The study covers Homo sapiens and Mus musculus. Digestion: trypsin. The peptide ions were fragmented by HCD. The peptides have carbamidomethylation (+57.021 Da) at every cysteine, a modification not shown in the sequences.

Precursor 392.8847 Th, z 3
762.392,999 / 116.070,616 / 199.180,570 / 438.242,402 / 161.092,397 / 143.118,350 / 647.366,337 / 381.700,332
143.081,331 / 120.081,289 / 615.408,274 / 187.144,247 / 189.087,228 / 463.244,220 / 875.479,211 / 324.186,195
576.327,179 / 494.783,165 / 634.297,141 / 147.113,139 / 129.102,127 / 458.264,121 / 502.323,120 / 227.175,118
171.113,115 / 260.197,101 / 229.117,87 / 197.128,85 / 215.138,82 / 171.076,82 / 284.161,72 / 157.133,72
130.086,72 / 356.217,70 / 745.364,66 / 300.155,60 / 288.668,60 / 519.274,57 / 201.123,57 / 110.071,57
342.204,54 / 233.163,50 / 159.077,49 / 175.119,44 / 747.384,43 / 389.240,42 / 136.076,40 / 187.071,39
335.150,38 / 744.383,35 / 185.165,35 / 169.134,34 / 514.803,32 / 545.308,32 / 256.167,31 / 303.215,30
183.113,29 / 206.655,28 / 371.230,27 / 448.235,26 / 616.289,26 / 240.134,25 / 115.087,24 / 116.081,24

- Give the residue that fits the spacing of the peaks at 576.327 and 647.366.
  Measured gap 71.039 versus residue mass 71.037: a match to alanine (A).

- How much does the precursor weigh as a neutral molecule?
  Subtract 1.00728 from the m/z and multiply the result by 3: 1175.632 Da.

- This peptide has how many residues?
  The peptide has 10 residues.

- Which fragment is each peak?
    147.113 y1 +K
  303.215 y2 +R
  463.244 y3 +C
  576.327 y4 +L
  288.668 y4^2
  647.366 y5 +A
  324.186 y5^2
  762.392 y6 +D
  381.700 y6^2
  875.479 y7 +I
  438.242 y7^2
  494.783 y8^2 +L
  545.308 y9^2 +T
  189.087 b2 +ST
  129.102 y1-H2O
  130.086 y1-NH3
  744.383 y6-H2O
  745.364 y6-NH3
  171.076 b2-H2O
  284.161 b3-H2O
  161.092 a2
  159.077 DA-CO internal
  187.071 DA internal
  187.144 TL-CO internal
  197.128 TL-H2O internal
  199.180 LI-CO internal
  201.123 ID-CO internal
  215.138 TL internal
  227.175 LI internal
  229.117 ID internal
  300.155 IDA internal
  342.204 LID internal

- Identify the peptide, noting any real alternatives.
  STLIDALCRK (0.99)

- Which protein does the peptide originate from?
  Tripeptidyl-peptidase 2 (Tpp2, Q64514, Mus musculus), residues 1131 to 1140.